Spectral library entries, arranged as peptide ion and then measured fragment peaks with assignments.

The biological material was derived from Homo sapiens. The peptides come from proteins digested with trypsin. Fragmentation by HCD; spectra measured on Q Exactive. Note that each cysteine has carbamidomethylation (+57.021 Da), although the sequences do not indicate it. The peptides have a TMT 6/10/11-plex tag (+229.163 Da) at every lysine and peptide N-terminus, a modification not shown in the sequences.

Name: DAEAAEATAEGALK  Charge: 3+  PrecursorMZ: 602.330
120.081	86
136.076	76
145.097	24 int(AT-CO)
155.082	140 int(AT-H2O)
169.133	23
171.077	56
173.092	131 int(AT)
173.149	26
175.119	99
183.076	100 int(AE-H2O)
185.092	19
187.071	27 int(EG)
188.160	32
197.129	20
201.087	183 int(AE)
212.103	30
226.119	19
230.170	659 tag ion
248.180	268
258.108	67 int(AEG)
265.678	65
266.114	156
272.123	23 int(AEA)
273.212	123
280.166	17
284.124	59 int(EAT-H2O)
288.204	17
301.207	321
302.135	23 int(EAT)
308.660	85
314.183	84
337.151	32
343.255	19
344.179	109
345.197	74 b1
355.161	55
359.214	21
375.271	28
376.240	19
376.276	1000 y1
386.297	96
408.701	163
414.291	400
416.234	67 b2
433.298	93
434.260	77
442.323	21
444.218	21
472.297	21
473.328	66
475.345	20
485.737	197
489.360	549 y2
491.304	27
494.742	61
499.381	35
507.259	104
517.284	30 a3
521.257	78
527.375	252
530.351	310
536.291	21
545.276	309 b3
560.397	175 y3
561.268	23
570.381	23
571.367	32
585.388	20
588.320	22 a4
598.303	20 b4-H2O
604.329	149
613.345	22
616.314	765 b4
616.416	22
617.418	645 y4
659.355	67 a5
669.339	25 b5-H2O
685.448	34
686.347	64
687.350	819 b5
689.414	129
717.414	132
728.453	76 y5-H2O
746.461	220 y5
755.433	22
768.448	21
788.397	77 a6
798.386	23 b6-H2O
815.392	25
816.393	652 b6
817.496	77 y6
834.327	18
847.413	26
859.449	26
879.011	19
887.428	244 b7
970.460	129 b8-H2O
988.479	22 b8
1126.012	24
1736.393	24
Confidence: 0.99

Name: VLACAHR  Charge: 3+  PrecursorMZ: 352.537
120.081	32
133.043	197 immonium C(cam)
136.076	16
155.093	31
156.077	37
156.593	69 y2++
157.108	33 y1-H2O
158.092	94 y1-NH3
166.061	17
169.097	12
170.120	28
173.149	40
175.119	597 y1
176.159	17
180.087	10
181.108	30 int(AH-CO)
183.149	10
185.165	32
186.153	26
188.160	45
192.077	16
204.080	38
209.103	94 int(AH)
225.098	14
229.167	38
230.170	687 tag ion
235.082	10
236.067	11
246.156	58
247.196	40
248.181	144
252.145	74
253.093	76
263.613	35 y4-NH3++
272.126	37 y4++
272.192	42
273.212	62
277.141	38
278.125	26
288.146	12
288.202	13
293.185	85
294.167	30 y2-H2O
295.152	85 y2-NH3
301.208	73
301.244	380 a1
312.178	211 y2
312.207	14
319.707	10
328.235	44
328.255	31
329.239	1000 b1
343.254	11
345.197	113
356.234	125
365.238	39
366.178	40
369.134	37 int(CAH)
372.207	16
372.875	11
376.276	181
383.215	371 y3
398.331	11
414.291	13
414.328	103 a2
416.235	42
427.277	16
441.317	25
441.344	10
442.250	29
442.323	815 b2
442.355	11
444.304	10
452.238	13
458.281	42
477.324	12
485.290	14
485.364	32 a3
487.308	15
491.302	53
505.319	29
512.357	12
513.287	45
513.360	326 b3
526.220	82 y4-NH3
526.346	39
530.386	53
543.246	237 y4
555.363	16
576.354	30
582.382	58
597.257	14 y5-NH3
597.383	14
604.388	13
614.282	79 y5
645.395	28 a4
673.390	37 b4
689.439	13
727.364	31 y6
Confidence: 0.99

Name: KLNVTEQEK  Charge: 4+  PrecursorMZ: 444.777
149.045	37
167.056	67
195.077	18
212.103	12
213.087	25 int(TE-H2O)
225.043	32
230.170	132 tag ion
231.098	14 int(TE)
240.098	21
241.082	29
244.157	16 y2-H2O++
248.181	21
257.165	23
280.220	44
294.218	69 b1++
299.673	17
308.187	44 y3-H2O++
313.707	20
324.987	22
327.216	21
336.762	70
341.017	32
342.998	29
350.760	130 b2++
359.029	419
359.273	16
372.280	12
375.273	11
376.276	311 y1
384.192	11
385.270	14
385.787	31
393.784	175
407.280	65
407.781	1000 b3++
442.817	27
456.817	18
457.315	195 b4++
485.826	26
485.846	19
487.308	75 y2-H2O
493.842	59
498.834	145 b5-H2O++
505.319	198 y2
507.839	151 b5++
550.351	14
558.363	64
563.356	13 b6-H2O++
563.855	16 b6-H2O++ 13C
572.360	96 b6++
580.874	49
587.428	14 b1
598.339	33
616.351	120 y3-NH3
617.417	11
622.393	12
633.377	54 y3
636.389	12 b7++
657.428	16
660.436	13
727.383	52
744.410	13 y4-H2O
762.417	21 y4
814.555	22 b3
Confidence: 0.99

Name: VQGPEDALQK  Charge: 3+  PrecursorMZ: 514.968
120.081	34
136.075	33
155.081	57 int(GP)
157.125	12
157.134	28 int(AL-CO)
159.076	36 int(DA-CO)
173.149	15
175.119	20
176.160	35
185.129	10 int(AL)
187.071	15 int(DA)
188.159	45
199.107	19 int(PE-CO)
227.102	88 int(PE)
229.152	32
230.170	581 tag ion
230.182	15
242.149	10 int(LQ)
243.665	127
244.157	125 y2-NH3++
245.077	15 int(ED)
248.180	252
256.129	13
266.112	12 int(GPE-H2O)
283.678	16
284.124	38 int(GPE)
287.192	11
298.975	10
301.243	127 a1
306.189	41
313.243	12
324.119	53 int(PED-H2O)
328.254	13
329.198	10
329.238	360 b1
330.180	14
330.269	15
331.254	11
342.129	163 int(PED)
346.264	19
359.248	20 y1-NH3
362.198	16
365.237	16
370.710	63
375.272	35
376.275	831 y1
381.139	10
386.260	16
393.231	11
395.155	19
399.151	114 int(GPED)
400.275	17
413.165	11 int(PEDA)
419.222	11
428.224	32
429.302	48 a2
456.295	16
457.297	623 b2
473.327	17
486.325	167 a3
487.307	417 y2-NH3
496.308	20 b3-H2O
497.292	184 b3-NH3
502.279	11
503.332	34
504.334	1000 y2
506.319	12
509.198	15
513.317	42
535.833	13
582.379	19
590.371	12
591.373	13
612.338	13
617.418	239 y3
622.305	39
688.455	35 y4
712.419	66 a5
723.385	15 b5-NH3
740.411	151 b5
757.443	19
783.457	34
803.480	44 y5
837.430	19 b6-H2O
854.437	56
855.440	902 b6
898.484	46 a7
908.467	19 b7-H2O
925.482	12
926.476	349 b7
1011.563	12 y7-H2O
1122.131	12
1406.464	12
1588.124	12
Confidence: 0.99